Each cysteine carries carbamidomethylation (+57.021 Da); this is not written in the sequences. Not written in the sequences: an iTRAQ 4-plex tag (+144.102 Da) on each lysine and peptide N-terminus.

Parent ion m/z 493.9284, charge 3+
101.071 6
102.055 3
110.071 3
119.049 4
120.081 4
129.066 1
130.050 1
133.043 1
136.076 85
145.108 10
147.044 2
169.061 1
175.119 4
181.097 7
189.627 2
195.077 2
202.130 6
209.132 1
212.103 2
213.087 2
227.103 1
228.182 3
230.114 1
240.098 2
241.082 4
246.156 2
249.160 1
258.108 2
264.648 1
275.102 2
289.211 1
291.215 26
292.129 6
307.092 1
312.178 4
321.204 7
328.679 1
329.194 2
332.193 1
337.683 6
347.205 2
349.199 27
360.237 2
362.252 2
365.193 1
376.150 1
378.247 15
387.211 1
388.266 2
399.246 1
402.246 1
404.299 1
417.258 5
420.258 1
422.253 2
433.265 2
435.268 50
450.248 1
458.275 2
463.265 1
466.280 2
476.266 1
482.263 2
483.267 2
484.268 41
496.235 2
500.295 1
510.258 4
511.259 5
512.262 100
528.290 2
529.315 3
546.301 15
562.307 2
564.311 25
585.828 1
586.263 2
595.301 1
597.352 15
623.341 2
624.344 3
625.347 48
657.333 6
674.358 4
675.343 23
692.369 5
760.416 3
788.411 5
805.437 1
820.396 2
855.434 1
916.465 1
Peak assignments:
ion	m/z
y1	291.22
y2	378.25
y2 2+	189.63
y3	435.27
y4	564.31
y5	692.37
y6	855.43
b1	202.13
b2	349.20
b3	512.26
b4	625.35
b5	788.41
b6	916.47
y2-H2O	360.24
y3-H2O	417.26
y3-H2O 2+	209.13
y4-H2O	546.30
y5-H2O	674.36
y5-NH3	675.34
y5-H2O 2+	337.68
a2	321.20
a3	484.27
a4	597.35
a5	760.42
QE-CO internal	230.11
QE-H2O internal	240.10
QE internal	258.11
YQ internal	292.13
imm. Q	101.07
imm. E	102.06
imm. F	120.08
imm. Y	136.08
whole tag	145.11
Peptide: GFYIYQEGSK
Confidence: near certain
PTMs: only the fixed ones
Molecular formula: C64[13C]6H102N14[15N]2O19
Share of listed intensity explained: 82%
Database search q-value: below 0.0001
Taxon: Mus musculus
Precursor neutral mass: 1478.763 Da
Residues whose order the peaks leave open: none

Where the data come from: Sample organism: Mus musculus. Conditions of this sample: material: sperm; itraq mix: Cmtm4 knockout and wild type. The protein sample was treated with trypsin for digestion. What were the spectra measured on? Q Exactive.